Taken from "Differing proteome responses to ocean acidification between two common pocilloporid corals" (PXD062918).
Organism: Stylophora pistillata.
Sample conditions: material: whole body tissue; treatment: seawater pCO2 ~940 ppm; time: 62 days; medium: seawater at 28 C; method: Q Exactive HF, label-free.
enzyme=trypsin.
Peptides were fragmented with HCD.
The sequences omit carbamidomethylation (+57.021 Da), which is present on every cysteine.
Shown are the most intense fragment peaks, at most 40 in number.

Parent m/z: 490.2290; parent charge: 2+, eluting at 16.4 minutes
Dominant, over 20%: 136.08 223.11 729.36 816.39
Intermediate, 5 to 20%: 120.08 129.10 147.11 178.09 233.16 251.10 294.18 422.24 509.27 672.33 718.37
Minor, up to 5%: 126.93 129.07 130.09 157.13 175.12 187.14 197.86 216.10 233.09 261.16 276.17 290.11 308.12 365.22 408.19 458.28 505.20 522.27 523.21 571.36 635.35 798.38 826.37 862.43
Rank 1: YSGYSGAFK
Reliability: 0.99
Calculated monoisotopic mass: 978.4447 Da
Precursor mass error: -1.3 ppm
Matched intensity: 86%
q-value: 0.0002
Order not shown by the fragments: none
Identified fragments:
| m/z | ion |
|---|---|
| 120.08 | immonium F |
| 129.07 | internal GA |
| 129.10 | y1-H2O |
| 130.09 | y1-NH3 |
| 136.08 | immonium Y |
| 147.11 | y1 |
| 216.10 | internal SGA |
| 223.11 | a2 |
| 233.09 | b2-H2O |
| 251.10 | b2 |
| 276.17 | y2-H2O |
| 290.11 | b3-H2O |
| 294.18 | y2 |
| 308.12 | b3 |
| 365.22 | y3 |
| 422.24 | y4 |
| 509.27 | y5 |
| 672.33 | y6 |
| 729.36 | y7 |
| 798.38 | y8-H2O |
| 816.39 | y8 |